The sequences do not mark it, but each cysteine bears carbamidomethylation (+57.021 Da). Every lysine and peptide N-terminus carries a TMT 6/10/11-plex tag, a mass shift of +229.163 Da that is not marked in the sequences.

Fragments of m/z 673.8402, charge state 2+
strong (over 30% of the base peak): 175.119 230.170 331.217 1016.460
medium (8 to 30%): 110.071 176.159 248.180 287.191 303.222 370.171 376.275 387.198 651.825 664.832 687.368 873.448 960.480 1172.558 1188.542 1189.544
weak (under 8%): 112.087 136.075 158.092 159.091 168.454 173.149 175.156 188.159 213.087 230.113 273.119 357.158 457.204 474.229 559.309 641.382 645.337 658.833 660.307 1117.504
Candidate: TPMQWSPDR (prob. 99%)
Modified residues: only the fixed ones
Chemical formula: C56[13C]4H92N15[15N]O17S
Error: +0.5 ppm
Share of listed intensity explained: 72%
Bonds covered: 6 of 8
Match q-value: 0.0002
Organism: Oceanidesulfovibrio marinus
Neutral mass: 1345.666 Da
Marked peaks: 112.087 immonium R-NH3 | 158.092 y1-NH3 | 159.091 immonium W | 175.119 y1 | 213.087 internal-PD | 230.170 tag ion | 273.119 y2-NH3 | 303.222 a1 | 331.217 b1 | 357.158 internal-PMQ | 370.171 y3-NH3 | 387.198 y3 | 457.204 y4-NH3 | 474.229 y4 | 559.309 b3 | 660.307 y5 | 664.832 p-H2O^2 | 687.368 b4 | 873.448 b5 | 960.480 b6 | 1016.460 y8 | 1172.558 b8

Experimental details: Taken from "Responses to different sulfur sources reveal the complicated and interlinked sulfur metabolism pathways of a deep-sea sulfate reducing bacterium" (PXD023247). The material is from Oceanidesulfovibrio marinus. Recorded for this sample: run type: fraction series; strain: CS1; material: cells. Enzyme: trypsin. Tandem mass spectra were obtained on Q Exactive Plus by means of HCD fragmentation.